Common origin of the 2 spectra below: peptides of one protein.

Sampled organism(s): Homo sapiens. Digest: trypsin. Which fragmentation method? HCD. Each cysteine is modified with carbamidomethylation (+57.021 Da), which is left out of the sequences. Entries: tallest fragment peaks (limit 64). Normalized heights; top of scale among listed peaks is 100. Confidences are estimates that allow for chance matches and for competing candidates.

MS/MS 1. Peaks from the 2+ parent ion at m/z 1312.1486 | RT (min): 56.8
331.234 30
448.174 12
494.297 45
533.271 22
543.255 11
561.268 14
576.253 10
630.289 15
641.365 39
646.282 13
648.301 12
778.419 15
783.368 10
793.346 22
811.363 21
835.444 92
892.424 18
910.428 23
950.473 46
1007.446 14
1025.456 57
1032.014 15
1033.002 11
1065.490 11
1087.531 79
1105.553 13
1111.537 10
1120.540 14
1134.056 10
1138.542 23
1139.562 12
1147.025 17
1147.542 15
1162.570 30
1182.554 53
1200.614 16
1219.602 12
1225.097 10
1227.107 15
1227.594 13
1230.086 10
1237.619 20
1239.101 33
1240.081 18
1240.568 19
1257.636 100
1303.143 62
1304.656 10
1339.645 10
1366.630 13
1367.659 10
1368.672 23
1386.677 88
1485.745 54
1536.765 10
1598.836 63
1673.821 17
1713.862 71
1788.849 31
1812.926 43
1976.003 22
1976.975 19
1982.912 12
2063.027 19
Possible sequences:
1) LGEGGFSYVDLVEGLHDGHFYALK	98%
Ions assigned:
mz,ion
1257.636,y11
835.444,y7
1386.677,y12
1087.531,y9
1713.862,y15
1598.836,y14
1303.143,prec-H2O^2
1025.456,b10
1485.745,y13
1182.554,b22^2
950.473,y8
494.297,y4
1812.926,y16
641.365,y5
1239.101,b23^2
1788.849,b17
1162.570,y21^2
331.234,y3
910.428,b9
1368.672,y12-H2O
1138.542,b11
1976.003,y17
533.271,a6
793.346,b8-H2O
811.363,b8
1237.619,b12
2063.027,y18
892.424,b9-H2O
1673.821,b16
1147.025,b21^2
1200.614,y10
1032.014,y18^2
778.419,y6
630.289,b7-H2O
1227.107,y22^2
1120.540,b11-H2O
1007.446,b10-H2O
561.268,b6
1105.553,y19^2
648.301,b7
1982.912,b19
1219.602,b12-H2O
1065.490,b20^2
543.255,b6-H2O
1230.086,b23-H2O^2
1536.765,b15
1134.056,y20^2
783.368,a8

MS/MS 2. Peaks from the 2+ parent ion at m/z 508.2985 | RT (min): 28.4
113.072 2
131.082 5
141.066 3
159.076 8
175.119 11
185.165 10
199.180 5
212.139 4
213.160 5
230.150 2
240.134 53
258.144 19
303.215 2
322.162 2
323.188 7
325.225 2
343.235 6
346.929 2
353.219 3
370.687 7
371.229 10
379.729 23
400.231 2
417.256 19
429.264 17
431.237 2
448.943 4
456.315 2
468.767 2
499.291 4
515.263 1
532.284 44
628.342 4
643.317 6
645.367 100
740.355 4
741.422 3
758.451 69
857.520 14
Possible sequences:
1) GTVIIDNKR	99%
Ions assigned:
mz,ion
645.367,y5
758.451,y6
240.134,b3-H2O
532.284,y4
379.729,y6^2
417.256,y3
258.144,b3
429.264,y7^2
857.520,y7
175.119,y1
185.165,VI-CO internal
371.229,b4
159.076,b2
323.188,y5^2
343.235,a4
131.082,a2
213.160,VI internal
628.342,y5-NH3
499.291,prec-H2O^2
353.219,b4-H2O
141.066,b2-H2O
741.422,y6-NH3
400.231,y3-NH3
303.215,y2
230.150,a3

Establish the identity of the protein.
Serine/threonine-protein kinase 16 (STK16, O75716).

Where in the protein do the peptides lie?
GTVIIDNKR (11-19), LGEGGFSYVDLVEGLHDGHFYALK (26-49).

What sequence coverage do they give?
They account for 33 of the protein's 305 residues (11%).